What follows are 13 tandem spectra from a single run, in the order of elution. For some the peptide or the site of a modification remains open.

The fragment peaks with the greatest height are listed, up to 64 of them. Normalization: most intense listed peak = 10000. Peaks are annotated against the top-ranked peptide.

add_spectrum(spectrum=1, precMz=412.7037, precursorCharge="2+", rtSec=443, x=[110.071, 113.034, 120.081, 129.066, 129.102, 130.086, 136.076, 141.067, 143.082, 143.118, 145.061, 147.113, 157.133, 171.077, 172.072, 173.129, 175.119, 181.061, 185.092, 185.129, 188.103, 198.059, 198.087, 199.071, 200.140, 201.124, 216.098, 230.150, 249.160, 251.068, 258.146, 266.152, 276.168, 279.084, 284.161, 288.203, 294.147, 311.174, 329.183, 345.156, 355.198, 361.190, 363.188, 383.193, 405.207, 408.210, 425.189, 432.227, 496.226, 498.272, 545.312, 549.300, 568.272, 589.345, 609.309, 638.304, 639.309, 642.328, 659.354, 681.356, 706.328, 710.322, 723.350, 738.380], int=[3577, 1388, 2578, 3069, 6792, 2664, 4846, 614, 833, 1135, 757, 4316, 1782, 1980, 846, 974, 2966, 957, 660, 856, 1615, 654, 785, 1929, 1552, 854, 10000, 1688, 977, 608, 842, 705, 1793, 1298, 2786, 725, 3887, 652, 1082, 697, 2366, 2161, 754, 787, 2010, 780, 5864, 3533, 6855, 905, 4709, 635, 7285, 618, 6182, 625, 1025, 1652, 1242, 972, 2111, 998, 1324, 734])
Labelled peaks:
  129.102 y1-H2O
  130.086 y1-NH3
  147.113 y1
  188.103 a2
  198.087 b2-H2O
  199.071 b2-NH3
  216.098 b2
  230.150 y2-CH4SO
  294.147 y2
  311.174 b3-H2O
  329.183 b3
  361.190 y3-CH4SO
  383.193 b4-NH3
  425.189 y3
  432.227 y4-CH4SO
  496.226 y4
  545.312 y5-CH4SO
  609.309 y5
  659.354 y6-CH4SO
  706.328 y6-NH3
  723.350 y6
Interpretation: TNLAMM(+15.99)K
Chance of being right: 0.98
Alternative assignments: none in contention

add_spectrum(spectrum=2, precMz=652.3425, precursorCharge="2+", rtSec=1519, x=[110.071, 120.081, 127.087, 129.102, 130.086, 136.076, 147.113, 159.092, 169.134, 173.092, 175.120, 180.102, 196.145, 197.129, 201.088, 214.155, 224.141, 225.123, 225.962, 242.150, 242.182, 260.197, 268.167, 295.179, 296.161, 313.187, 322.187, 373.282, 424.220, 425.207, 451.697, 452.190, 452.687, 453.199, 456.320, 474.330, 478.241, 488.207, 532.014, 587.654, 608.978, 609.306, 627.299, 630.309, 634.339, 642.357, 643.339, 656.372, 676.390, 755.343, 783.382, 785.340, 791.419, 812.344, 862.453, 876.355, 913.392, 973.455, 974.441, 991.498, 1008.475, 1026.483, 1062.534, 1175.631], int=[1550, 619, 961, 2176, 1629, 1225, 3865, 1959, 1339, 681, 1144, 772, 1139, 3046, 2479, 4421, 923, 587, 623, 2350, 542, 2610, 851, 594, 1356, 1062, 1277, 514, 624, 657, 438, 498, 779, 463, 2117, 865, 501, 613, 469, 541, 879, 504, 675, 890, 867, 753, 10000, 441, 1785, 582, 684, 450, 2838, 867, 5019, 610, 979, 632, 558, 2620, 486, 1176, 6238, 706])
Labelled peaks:
  129.102 y1-H2O
  130.086 y1-NH3
  147.113 y1
  173.092 internal AE-CO
  201.088 internal AE
  214.155 a2
  224.141 b2-H2O
  225.123 b2-NH3
  242.150 b2
  260.197 y2
  295.179 b3-H2O
  296.161 b3-NH3
  313.187 b3
  373.282 y3
  424.220 b4-H2O
  425.207 b4-NH3
  456.320 y4-H2O
  474.330 y4
  643.339 p-H2O^2
  676.390 y6
  791.419 y7
  812.344 b8-H2O
  862.453 y8
  913.392 b9-H2O
  991.498 y9
  1026.483 b10-H2O
  1062.534 y10
Interpretation: QLAEAN(+0.98)SDTILK
Chance of being right: 0.99
Alternative assignments: none in contention

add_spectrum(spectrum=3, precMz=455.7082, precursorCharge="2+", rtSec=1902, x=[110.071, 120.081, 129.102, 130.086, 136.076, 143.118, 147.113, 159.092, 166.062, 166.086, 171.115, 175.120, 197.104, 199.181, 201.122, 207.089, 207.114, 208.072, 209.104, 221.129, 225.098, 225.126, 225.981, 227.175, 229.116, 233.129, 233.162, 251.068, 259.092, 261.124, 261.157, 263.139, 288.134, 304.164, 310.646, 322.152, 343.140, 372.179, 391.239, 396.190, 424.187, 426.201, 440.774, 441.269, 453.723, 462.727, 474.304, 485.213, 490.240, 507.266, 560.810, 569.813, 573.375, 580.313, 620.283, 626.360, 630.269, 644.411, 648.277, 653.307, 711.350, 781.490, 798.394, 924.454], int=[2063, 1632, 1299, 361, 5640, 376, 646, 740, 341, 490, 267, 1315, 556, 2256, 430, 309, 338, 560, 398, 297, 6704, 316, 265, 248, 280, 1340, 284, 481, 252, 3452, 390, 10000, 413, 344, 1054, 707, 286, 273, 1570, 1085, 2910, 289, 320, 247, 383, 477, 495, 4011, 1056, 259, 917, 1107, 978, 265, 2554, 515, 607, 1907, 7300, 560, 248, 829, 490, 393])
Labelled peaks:
  110.071 H immonium
  120.081 F immonium
  136.076 Y immonium
  166.086 y1
  197.104 a2
  207.089 b2-H2O
  225.098 b2
  233.129 internal PY-CO
  261.124 internal PY
  263.139 y2
  322.152 b3
  424.187 internal PYY
  426.201 y3
  485.213 b4
  620.283 a5
  630.269 b5-H2O
  648.277 b5
Interpretation: SHPYYPF
Chance of being right: 0.95
Alternative assignments: none in contention

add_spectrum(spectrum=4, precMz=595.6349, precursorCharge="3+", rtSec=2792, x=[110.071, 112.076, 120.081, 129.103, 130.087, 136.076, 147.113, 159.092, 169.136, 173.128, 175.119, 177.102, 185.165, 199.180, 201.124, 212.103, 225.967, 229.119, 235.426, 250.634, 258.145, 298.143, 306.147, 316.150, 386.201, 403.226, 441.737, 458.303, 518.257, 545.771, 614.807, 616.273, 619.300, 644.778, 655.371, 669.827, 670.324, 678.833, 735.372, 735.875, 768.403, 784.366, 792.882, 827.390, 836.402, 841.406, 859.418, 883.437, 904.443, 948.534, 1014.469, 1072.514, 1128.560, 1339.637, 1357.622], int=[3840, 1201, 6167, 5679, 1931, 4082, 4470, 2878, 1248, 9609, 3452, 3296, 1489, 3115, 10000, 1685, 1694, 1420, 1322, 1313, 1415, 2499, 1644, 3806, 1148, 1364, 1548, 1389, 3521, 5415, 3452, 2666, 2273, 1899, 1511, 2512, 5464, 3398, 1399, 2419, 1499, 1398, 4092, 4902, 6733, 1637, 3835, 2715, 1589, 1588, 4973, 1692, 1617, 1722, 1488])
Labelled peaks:
  110.071 H immonium
  129.103 y1-H2O
  130.087 y1-NH3
  147.113 y1
  173.128 a2
  201.124 b2
  229.119 internal DI
  258.145 y2-NH3
  298.143 b3-H2O
  316.150 b3
  386.201 y3-NH3
  403.226 y3
  518.257 y4
  614.807 y10^2
  669.827 y11-H2O^2
  670.324 y11-NH3^2
  678.833 y11^2
  735.372 y12^2
  735.875 y12^2+i
  768.403 y6
  784.366 y13-NH3^2
  792.882 y13^2
  827.390 y14-H2O^2
  836.402 y14^2
  883.437 y7
  1014.469 y8
  1339.637 y11-NH3
Interpretation: LSDIQTLMDHLN(+0.98)QQK
Chance of being right: 0.98
Alternative assignments: none in contention

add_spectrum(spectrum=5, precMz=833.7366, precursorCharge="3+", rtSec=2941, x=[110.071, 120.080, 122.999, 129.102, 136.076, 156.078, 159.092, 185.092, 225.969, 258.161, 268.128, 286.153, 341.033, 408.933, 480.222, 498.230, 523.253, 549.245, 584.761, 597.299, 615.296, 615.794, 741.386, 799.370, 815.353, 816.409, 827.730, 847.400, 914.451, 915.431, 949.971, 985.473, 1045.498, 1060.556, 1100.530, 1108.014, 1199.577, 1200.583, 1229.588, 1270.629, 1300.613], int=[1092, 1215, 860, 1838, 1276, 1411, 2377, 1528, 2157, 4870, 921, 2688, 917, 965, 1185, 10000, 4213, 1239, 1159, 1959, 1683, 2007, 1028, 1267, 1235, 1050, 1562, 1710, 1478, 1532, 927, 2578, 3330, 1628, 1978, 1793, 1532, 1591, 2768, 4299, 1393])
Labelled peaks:
  110.071 H immonium
  120.080 F immonium
  136.076 Y immonium
  156.078 y1
  159.092 W immonium
  185.092 internal PS
  258.161 a2
  286.153 b2
  480.222 y5-H2O
  498.230 y5
  523.253 y10^2
  597.299 y6
  615.296 y12^2
  615.794 y12^2+i
  827.730 p-H2O^3
  847.400 y8
  1045.498 y10
  1100.530 b10
  1199.577 b11
  1200.583 b11+i
  1229.588 y12
  1270.629 b12
  1300.613 y13
Interpretation: WVTSGEGHFVVAPSPTSYVPTSGH
Chance of being right: 0.90
Alternative assignments: none in contention

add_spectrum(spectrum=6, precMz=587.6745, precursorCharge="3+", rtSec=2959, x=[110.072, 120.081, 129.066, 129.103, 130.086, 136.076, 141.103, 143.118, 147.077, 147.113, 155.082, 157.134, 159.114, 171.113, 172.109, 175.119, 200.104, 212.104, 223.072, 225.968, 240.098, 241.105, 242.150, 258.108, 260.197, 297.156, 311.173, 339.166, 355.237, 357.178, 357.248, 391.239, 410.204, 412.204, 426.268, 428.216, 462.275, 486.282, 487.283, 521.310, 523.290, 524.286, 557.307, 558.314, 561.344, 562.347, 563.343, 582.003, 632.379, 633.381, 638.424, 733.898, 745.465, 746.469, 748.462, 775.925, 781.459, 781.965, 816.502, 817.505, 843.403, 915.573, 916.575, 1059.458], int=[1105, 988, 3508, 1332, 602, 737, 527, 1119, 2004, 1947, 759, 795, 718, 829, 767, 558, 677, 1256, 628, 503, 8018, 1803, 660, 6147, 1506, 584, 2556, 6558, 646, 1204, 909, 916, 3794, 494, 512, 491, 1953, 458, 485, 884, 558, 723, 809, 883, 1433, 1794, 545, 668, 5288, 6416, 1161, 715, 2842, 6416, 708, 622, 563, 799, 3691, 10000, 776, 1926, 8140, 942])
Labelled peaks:
  110.072 H immonium
  129.103 y1-H2O
  130.086 y1-NH3
  136.076 Y immonium
  147.113 y1
  172.109 a2
  200.104 b2
  260.197 y2
  297.156 b3
  357.248 y3
  521.310 y14^3
  582.003 p-NH3^3
  633.381 y11^2
  638.424 y6
  781.459 y14^2
  781.965 y14^2+i
Interpretation: QAPAQLYTLHPALPLK
Chance of being right: 0.75
Alternative assignments: none in contention

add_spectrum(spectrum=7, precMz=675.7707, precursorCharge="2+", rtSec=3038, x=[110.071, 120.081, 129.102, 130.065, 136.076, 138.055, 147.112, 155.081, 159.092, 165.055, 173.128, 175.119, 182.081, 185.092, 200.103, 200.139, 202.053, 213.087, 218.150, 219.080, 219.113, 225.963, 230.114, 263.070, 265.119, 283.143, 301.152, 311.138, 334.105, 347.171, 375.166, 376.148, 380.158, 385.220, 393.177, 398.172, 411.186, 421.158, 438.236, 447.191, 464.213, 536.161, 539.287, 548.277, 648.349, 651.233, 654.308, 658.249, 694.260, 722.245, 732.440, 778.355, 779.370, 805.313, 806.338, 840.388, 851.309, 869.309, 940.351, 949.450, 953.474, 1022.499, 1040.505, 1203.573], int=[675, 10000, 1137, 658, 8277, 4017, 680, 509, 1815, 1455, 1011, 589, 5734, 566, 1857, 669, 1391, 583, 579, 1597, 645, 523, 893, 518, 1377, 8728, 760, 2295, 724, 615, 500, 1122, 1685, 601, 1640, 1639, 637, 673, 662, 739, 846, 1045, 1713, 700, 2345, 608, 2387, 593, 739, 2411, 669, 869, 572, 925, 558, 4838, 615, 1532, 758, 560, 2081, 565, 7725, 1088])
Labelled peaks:
  120.081 F immonium
  136.076 Y immonium
  155.081 b2-CH4SO
  159.092 W immonium
  182.081 y1
  219.080 b2
  265.119 y2-H2O
  301.152 internal AQT
  334.105 b3
  347.171 internal FAQ
  393.177 y3-H2O
  411.186 y3
  464.213 y4-H2O
  536.161 b5
  658.249 b6-CH4SO
  722.245 b6
  805.313 b7-CH4SO
  851.309 b7-H2O
  869.309 b7
  940.351 b8
Interpretation: AM(+15.99)DSDWFAQTY
Chance of being right: 0.99
Alternative assignments: none in contention

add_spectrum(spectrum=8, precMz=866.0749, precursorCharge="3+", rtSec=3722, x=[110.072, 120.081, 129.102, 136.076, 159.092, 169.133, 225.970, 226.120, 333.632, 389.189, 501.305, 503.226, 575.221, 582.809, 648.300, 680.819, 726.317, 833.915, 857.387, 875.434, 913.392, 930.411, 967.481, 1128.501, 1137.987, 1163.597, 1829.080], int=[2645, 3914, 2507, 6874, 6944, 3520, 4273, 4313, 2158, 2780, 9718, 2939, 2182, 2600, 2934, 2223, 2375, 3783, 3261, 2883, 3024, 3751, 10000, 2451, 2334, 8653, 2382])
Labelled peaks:
  129.102 y1-H2O
  136.076 Y immonium
  159.092 W immonium
  226.120 internal PQ
  501.305 y5
  726.317 b6-H2O
  833.915 y15^2
  913.392 b7-NH3
  930.411 b7
  967.481 y9
  1163.597 y11
Interpretation: VDWTQNWPQYN(+0.98)PVSYTDPSVAK
Chance of being right: 0.40
Alternative assignments: VDWTQNWPQYNPVSYTDPSVAK selected as M+1 (confidence 0.10); VDWTQNWPQ(+0.98)YNPVSYTDPSVAK (confidence 0.10)
Either deamidation, or the instrument picked a heavier isotope.

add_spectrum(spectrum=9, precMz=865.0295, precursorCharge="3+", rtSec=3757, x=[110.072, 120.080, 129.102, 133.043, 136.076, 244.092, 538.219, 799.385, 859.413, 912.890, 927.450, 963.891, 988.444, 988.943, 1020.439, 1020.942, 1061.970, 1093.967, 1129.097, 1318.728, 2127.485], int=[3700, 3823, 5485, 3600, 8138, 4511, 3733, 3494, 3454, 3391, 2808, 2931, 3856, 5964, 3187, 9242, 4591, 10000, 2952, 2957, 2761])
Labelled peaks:
  120.080 F immonium
  133.043 C(cam) immonium
  136.076 Y immonium
  244.092 b3
  799.385 y6
  912.890 y15^2
  927.450 y7
  1020.439 y17^2
  1061.970 y18-CH4SO^2
  1093.967 y18^2
Interpretation: GDAYFNTGDLM(+15.99)AEDQQGFIC(+57.02)FR with a sodium ion in place of a proton (+21.982 Da) (unlocalised)
Chance of being right: 0.40
Alternative assignments: none in contention

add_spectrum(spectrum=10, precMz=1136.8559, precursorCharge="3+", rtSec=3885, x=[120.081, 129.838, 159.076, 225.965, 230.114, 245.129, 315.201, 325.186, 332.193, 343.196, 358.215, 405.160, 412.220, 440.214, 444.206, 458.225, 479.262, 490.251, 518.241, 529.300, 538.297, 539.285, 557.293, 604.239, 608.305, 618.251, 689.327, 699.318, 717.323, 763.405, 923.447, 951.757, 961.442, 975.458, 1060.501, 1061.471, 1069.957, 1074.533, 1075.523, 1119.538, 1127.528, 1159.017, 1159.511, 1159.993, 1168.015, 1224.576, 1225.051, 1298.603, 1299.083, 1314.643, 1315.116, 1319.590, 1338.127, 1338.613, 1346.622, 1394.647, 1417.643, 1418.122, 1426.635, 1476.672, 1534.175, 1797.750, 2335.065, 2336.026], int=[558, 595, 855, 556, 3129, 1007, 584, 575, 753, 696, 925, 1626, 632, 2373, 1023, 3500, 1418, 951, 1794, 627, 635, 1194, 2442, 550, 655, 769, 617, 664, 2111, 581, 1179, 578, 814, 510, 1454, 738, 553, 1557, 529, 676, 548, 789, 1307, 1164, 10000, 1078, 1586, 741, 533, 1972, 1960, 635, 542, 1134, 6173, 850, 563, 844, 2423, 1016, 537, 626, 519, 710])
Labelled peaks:
  120.081 F immonium
  159.076 b2
  230.114 b3
  315.201 a4
  325.186 b4-H2O
  332.193 y3
  343.196 b4
  358.215 internal PFI
  405.160 internal C(+57.02)PF
  440.214 b5-H2O
  444.206 internal QN(+0.98)VT
  458.225 b5
  479.262 y4
  518.241 internal C(+57.02)PFI
  529.300 a6
  539.285 b6-H2O
  557.293 b6
  689.327 a7
  699.318 b7-H2O
  717.323 b7
  763.405 y7
  923.447 y8
  961.442 b9
  1060.501 y9
  1074.533 b10
  1159.017 y20-NH3^2
  1159.511 y20-NH3^2+i
  1319.590 y11
  1417.643 y24-NH3^2
Interpretation: TGALDVC(+57.02)PFIPVQN(+0.98)VTMEDC(+57.02)VHC(+57.02)ANVFGQK selected as M+1
Chance of being right: 0.70
Alternative assignments: TGALDVC(+57.02)PFIPVQ(+0.98)NVTMEDC(+57.02)VHC(+57.02)ANVFGQK selected as M+1 (confidence 0.15); TGALDVC(+57.02)PFIPVQNVTMEDC(+57.02)VHC(+57.02)ANVFGQK selected as M+2 (confidence 0.05)
Either deamidation, or the instrument picked a heavier isotope.

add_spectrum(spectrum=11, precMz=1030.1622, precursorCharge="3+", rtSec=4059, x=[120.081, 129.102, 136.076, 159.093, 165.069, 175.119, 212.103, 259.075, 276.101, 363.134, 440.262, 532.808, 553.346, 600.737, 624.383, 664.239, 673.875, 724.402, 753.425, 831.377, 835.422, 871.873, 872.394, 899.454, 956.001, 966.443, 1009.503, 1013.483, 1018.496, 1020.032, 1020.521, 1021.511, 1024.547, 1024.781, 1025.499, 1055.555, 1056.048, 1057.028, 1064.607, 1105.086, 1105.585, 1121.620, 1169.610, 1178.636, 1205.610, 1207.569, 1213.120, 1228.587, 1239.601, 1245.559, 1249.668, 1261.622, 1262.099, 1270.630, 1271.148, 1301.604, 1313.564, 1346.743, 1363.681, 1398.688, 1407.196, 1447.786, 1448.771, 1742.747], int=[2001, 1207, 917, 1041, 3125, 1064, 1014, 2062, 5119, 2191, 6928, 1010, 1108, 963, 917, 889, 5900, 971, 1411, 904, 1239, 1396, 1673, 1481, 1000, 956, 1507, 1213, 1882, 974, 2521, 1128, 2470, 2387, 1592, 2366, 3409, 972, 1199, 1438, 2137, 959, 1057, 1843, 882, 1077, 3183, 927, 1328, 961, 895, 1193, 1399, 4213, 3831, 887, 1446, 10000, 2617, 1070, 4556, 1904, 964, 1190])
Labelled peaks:
  159.093 W immonium
  175.119 y1
  212.103 b2-CH4SO
  259.075 b2-NH3
  276.101 b2
  363.134 b3
  440.262 y4
  532.808 y10^2
  553.346 y5
  624.383 y6
  664.239 b5
  673.875 y14^2
  724.402 y15^2
  753.425 y7
  835.422 y17^2
  899.454 y18^2
  956.001 y19^2
  1020.032 y20^2
  1055.555 y21^2
  1056.048 y21^2+i
  1064.607 y10
  1105.086 y22^2
  1105.585 y22^2+i
  1121.620 y11
  1169.610 y23^2
  1178.636 y12
  1213.120 y24^2
  1261.622 y25-H2O^2
  1270.630 y25^2
  1346.743 y14
  1363.681 y26^2
  1398.688 y27-NH3^2
  1407.196 y27^2
  1447.786 y15
  1742.747 b15
Interpretation: M(+15.99)QSWDSEVAQLQAETPAGGPLTEALPPAR + a sodium ion in place of a proton (+21.982 Da) (site open)
Chance of being right: 0.90
Alternative assignments: none in contention

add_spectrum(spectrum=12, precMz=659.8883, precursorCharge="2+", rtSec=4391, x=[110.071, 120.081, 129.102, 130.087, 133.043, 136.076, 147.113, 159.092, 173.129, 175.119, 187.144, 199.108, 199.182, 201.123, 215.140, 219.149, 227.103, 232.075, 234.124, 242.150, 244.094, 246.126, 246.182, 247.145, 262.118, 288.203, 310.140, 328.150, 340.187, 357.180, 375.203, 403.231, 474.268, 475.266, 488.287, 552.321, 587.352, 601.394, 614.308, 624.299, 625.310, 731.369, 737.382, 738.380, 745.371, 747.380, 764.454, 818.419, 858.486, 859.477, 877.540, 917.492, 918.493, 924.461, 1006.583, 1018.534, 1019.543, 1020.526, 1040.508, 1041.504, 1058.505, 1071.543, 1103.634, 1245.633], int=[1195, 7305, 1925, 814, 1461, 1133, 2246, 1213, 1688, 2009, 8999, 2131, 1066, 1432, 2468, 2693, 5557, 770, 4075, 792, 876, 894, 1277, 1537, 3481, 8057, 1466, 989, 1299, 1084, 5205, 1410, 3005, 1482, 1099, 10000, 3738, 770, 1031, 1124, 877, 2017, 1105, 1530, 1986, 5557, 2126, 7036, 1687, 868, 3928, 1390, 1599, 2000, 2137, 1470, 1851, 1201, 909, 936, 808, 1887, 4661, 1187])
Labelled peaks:
  129.102 y1-H2O
  130.087 y1-NH3
  136.076 Y immonium
  147.113 y1
  187.144 a2
  215.140 b2
  246.182 y2
  340.187 internal LPE
  552.321 y9^2
  601.394 y5
  764.454 y6
  877.540 y7
  1006.583 y8
  1103.634 y9
Interpretation: TLPELYELIVK selected as M+1
Chance of being right: 0.99
Alternative assignments: none in contention

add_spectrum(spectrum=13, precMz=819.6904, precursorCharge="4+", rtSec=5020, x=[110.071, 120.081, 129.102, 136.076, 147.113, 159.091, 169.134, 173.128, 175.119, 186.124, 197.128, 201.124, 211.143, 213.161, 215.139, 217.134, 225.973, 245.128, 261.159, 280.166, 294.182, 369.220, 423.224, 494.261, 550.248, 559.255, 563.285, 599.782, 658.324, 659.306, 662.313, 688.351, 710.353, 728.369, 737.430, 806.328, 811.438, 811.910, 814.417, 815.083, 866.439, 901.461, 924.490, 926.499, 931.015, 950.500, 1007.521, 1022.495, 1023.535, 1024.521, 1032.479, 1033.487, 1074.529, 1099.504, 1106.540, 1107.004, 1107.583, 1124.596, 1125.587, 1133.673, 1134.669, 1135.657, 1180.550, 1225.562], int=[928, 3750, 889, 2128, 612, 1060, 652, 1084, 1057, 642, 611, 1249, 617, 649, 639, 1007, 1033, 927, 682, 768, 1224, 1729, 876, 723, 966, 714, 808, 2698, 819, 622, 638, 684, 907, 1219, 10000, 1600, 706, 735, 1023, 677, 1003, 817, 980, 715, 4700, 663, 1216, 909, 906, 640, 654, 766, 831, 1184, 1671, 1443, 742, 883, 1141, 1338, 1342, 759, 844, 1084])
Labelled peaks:
  120.081 F immonium
  173.128 a2
  175.119 y1
  186.124 y3-H2O^2
  201.124 b2
  294.182 internal VPP
  369.220 y7^2
  423.224 internal VPPE
  494.261 internal PPEVA
  737.430 y7
  806.328 b7
  931.015 y18^2
  1099.504 b10-H2O
  1133.673 y11
  1134.669 y11+i
Interpretation: SLC(+57.02)QADMPLTVVVPPEVASFPVTVPPPGTLR selected as M+1
Chance of being right: 0.60
Alternative assignments: none in contention

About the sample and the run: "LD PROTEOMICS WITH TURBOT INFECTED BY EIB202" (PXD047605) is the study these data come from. The sample was prepared from Scophthalmus maximus. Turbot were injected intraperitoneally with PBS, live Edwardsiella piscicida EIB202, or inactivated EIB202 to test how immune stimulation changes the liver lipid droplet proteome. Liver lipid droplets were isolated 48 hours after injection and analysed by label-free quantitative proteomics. The sample: material: liver lipid droplets; time: 48 hours post-injection; treatment: PBS injection (control). The peptides come from proteins digested with trypsin. Mass spectrometer: Q Exactive HF. Fragmentation method: HCD.